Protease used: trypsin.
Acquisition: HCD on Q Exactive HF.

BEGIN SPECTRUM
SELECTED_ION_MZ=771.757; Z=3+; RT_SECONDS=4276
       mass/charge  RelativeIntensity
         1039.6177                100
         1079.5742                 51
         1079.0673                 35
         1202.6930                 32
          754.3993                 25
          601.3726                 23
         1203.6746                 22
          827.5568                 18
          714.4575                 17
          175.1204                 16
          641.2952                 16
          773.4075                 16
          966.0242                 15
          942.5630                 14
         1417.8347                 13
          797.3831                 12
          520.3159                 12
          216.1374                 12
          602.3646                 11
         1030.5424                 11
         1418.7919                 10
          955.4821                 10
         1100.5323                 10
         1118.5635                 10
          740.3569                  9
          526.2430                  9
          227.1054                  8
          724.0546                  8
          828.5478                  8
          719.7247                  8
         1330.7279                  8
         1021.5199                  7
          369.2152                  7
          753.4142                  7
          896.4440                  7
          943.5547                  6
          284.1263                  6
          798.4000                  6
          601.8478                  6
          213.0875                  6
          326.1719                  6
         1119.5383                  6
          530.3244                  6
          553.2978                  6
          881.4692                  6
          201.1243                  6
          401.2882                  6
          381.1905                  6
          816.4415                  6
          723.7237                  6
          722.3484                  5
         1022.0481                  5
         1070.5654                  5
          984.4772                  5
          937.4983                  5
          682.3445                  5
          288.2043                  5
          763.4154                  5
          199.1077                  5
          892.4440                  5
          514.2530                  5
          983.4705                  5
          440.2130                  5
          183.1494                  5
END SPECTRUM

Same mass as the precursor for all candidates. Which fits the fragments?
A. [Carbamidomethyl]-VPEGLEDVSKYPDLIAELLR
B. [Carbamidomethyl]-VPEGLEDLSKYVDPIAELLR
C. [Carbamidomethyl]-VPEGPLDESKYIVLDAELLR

Final answer: A, [Carbamidomethyl]-VPEGLEDVSKYPDLIAELLR.

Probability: 90%
Identified fragments: 175.1204 -> y1, 199.1077 -> internal PE-CO, 213.0875 -> internal PD, 227.1054 -> internal PE, 284.1263 -> internal PEG, 288.2043 -> y2, 326.1719 -> internal PDL, 401.2882 -> y3, 440.2130 -> b4, 520.3159 -> y9^2+, 530.3244 -> y4, 553.2978 -> b5, 601.3726 -> y5, 601.8478 -> y10^2+, 682.3445 -> b6, 714.4575 -> y6, 719.7247 -> y19^3+, 797.3831 -> b7, 816.4415 -> y14^2+, 892.4440 -> b16^2+, 896.4440 -> b8, 942.5630 -> y8, 955.4821 -> a9, 966.0242 -> y17^2+, 983.4705 -> b9, 984.4772 -> b9 M+1, 1022.0481 -> y18-NH3^2+, 1030.5424 -> y18^2+, 1039.6177 -> y9, 1070.5654 -> y19-NH3^2+, 1079.0673 -> y19^2+, 1079.5742 -> y19^2+ M+1, 1202.6930 -> y10